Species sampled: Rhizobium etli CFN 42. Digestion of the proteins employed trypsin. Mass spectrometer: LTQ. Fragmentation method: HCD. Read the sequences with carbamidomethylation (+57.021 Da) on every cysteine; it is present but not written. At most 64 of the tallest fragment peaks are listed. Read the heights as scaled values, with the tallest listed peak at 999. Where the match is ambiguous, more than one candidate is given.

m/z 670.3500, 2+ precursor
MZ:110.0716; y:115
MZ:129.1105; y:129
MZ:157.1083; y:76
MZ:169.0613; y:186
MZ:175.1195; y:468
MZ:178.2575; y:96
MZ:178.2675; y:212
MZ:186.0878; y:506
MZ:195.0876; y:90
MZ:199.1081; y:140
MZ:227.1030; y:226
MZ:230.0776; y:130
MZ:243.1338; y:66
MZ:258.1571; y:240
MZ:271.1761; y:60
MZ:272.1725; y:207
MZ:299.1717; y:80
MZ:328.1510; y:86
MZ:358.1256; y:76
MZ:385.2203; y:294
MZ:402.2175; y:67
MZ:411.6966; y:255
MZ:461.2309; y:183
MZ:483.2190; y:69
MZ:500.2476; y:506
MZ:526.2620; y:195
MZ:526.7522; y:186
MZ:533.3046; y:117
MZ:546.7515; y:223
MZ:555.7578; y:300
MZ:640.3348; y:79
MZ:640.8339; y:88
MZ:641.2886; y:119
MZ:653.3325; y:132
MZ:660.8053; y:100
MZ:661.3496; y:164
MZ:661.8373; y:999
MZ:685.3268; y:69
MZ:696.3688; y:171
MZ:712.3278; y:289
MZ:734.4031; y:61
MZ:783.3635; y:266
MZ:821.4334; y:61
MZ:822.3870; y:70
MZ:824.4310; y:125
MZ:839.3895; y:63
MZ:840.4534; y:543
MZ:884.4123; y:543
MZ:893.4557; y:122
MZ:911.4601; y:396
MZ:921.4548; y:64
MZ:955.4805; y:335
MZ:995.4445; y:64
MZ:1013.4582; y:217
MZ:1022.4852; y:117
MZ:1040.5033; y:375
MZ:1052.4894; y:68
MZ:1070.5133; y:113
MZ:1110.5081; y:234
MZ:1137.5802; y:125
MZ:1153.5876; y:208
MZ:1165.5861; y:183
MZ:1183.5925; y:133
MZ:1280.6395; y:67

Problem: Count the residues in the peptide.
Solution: The peptide is 11 residues long.

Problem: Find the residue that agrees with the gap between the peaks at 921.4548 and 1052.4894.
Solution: The residue matching the gap of 131.0346 is methionine (M), residue mass 131.0405.

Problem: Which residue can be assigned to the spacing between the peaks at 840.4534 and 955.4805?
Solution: For a gap of 115.0271, the match is aspartate (D), with residue mass 115.0269.

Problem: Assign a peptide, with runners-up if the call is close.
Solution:
  RLDDNAHVMLR	99%

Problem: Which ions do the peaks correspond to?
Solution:
H immonium: 110.0716
y1-H2O: 157.1083
y1: 175.1195
internal-NA: 186.0878
y2-NH3: 271.1761
b3: 385.2203
y3-NH3: 402.2175
b7++: 411.6966
b8++: 461.2309
b4-NH3: 483.2190
b4: 500.2476
b9++: 526.7522
precursor-H2O++: 661.3496
precursor-NH3++: 661.8373
b6: 685.3268
b7: 822.3870
y7: 840.4534
a8: 893.4557
b8: 921.4548
y8: 955.4805
b9: 1052.4894
y9: 1070.5133
a10: 1137.5802
b10: 1165.5861
y10: 1183.5925
Looks chimeric with: DNPETAADYTSR/2 at m/z 670.29, with b2 230.0776, y4 526.2620, y5 641.2886, y6 712.3278, y7 783.3635, y8 884.4123, y9 1013.4582, y10 1110.5081